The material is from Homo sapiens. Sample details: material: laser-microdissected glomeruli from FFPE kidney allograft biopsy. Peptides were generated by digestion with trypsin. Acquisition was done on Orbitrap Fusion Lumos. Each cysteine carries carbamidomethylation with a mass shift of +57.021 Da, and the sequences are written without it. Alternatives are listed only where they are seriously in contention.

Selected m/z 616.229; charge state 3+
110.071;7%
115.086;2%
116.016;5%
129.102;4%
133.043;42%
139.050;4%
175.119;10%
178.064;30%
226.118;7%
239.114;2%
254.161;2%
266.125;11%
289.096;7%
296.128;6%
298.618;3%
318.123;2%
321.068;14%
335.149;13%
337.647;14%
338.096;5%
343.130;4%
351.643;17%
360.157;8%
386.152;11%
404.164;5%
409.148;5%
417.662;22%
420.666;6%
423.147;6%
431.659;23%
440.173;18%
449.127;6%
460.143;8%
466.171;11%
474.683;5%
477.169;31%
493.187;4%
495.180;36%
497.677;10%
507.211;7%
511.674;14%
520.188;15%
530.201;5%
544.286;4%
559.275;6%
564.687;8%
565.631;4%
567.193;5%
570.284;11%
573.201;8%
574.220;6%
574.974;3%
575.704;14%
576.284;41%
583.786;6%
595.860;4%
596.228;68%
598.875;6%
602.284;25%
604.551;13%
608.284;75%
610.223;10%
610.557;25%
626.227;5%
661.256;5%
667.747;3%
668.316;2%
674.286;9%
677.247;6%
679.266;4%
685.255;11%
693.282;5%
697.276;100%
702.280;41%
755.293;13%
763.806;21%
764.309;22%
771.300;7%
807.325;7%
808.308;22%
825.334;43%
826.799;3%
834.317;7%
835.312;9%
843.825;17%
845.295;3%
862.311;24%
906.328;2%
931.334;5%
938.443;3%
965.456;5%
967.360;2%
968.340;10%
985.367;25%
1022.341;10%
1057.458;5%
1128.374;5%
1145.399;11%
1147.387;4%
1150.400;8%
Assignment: CCRPQCCQTTCCR
Posterior probability: 99%
Modified residues: only the fixed ones | Molecular formula: C65H111N27O24S6 | Calculated mass: 1845.6620 Da | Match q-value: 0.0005 | Protein match: Keratin-associated protein 4-4 (KRTAP4-4, Q9BYR3) | Protein's organism: Homo sapiens | Cleavage: one end was not made by the enzyme
Peak annotations:
175.119 y1
335.149 y2
495.180 y3
596.228 y4
298.618 y4(2+)
697.276 y5
825.334 y6
985.367 y7
493.187 y7(2+)
1145.399 y8
573.201 y8(2+)
763.806 y11(2+)
843.825 y12(2+)
321.068 b2
477.169 b3
574.220 b4
702.280 b5
351.643 b5(2+)
862.311 b6
431.659 b6(2+)
1022.341 b7
511.674 b7(2+)
1150.400 b8
575.704 b8(2+)
626.227 b9(2+)
318.123 y2-NH3
679.266 y5-H2O
807.325 y6-H2O
808.308 y6-NH3
404.164 y6-H2O(2+)
967.360 y7-H2O
968.340 y7-NH3
1128.374 y8-NH3
564.687 y8-NH3(2+)
677.247 y10-NH3(2+)
755.293 y11-NH3(2+)
835.312 y12-NH3(2+)
460.143 b3-NH3
685.255 b5-NH3
343.130 b5-NH3(2+)
423.147 b6-NH3(2+)
567.193 b8-NH3(2+)
667.747 b10-H2O(2+)
133.043 a1
674.286 a5
834.317 a6
610.223 precursor-H2O(3+)
610.557 precursor-NH3(3+)
226.118 internal-PQ
254.161 internal-RP
289.096 internal-QC
386.152 internal-PQC
449.127 internal-QCC
764.309 y11(2+) iso1